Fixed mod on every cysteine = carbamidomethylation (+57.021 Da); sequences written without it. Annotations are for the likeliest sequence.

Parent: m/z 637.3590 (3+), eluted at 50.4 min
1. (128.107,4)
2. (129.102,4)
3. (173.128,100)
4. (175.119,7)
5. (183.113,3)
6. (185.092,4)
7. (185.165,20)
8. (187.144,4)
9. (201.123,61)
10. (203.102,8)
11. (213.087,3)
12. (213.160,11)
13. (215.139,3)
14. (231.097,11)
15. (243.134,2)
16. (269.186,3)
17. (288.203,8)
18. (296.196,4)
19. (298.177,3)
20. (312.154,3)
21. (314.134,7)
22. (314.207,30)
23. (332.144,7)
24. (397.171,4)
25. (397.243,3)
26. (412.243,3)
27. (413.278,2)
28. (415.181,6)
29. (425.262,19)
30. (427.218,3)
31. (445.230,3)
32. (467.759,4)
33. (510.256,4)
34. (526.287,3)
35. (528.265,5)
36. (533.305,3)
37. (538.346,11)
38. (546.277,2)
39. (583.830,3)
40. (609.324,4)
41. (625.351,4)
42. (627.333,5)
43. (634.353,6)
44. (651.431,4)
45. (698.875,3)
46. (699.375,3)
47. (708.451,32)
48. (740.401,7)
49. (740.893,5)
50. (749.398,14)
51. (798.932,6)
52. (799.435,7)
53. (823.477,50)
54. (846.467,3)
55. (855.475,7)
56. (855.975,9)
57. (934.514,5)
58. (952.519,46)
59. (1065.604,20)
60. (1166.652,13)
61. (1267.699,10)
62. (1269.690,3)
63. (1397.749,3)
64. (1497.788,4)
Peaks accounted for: 173.128 a2+, 201.123 b2+, 823.477 y7+, 952.519 y8+, 708.451 y6+, 314.207 b3+, 185.165 VL-CO internal, 1065.604 y9+, 425.262 y3+, 749.398 y13++, 1166.652 y10+, 213.160 VL internal, 231.097 TE internal, 538.346 y4+, 1267.699 y11+, 855.975 y15++ M+1, 288.203 y2+, 203.102 TT internal, 175.119 y1+, 855.475 y15++, 799.435 y14++ M+1, 314.134 TET-H2O internal, 332.144 TET internal, 634.353 y11++, 415.181 LEN(deam)G internal, 798.932 y14++, 934.514 y8-H2O+, 651.431 y5+, 625.351 b6-H2O+, 1497.788 y13+, 185.092 TT-H2O internal, 296.196 b3-H2O+, 467.759 y8-H2O++, 187.144 TL-CO internal, 215.139 TL internal, 533.305 y9++, 412.243 y7++, 583.830 y10++, 213.087 TE-H2O internal, 699.375 y12++ M+1, 846.467 y15-H2O++, 698.875 y12++, 445.230 ETTL internal, 183.113 b2-H2O+, 243.134 LE internal, 413.278 b4+
Candidates:
#1 TVLVTETTLEN(deam)GLIHLR	high, 99%
Mods: deamidation on N11
Molecular formula: C84H144N22O28
Bond coverage: 15 of 16
Organism: Homo sapiens

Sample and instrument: Origin (species): Homo sapiens. Which fragmentation method? HCD.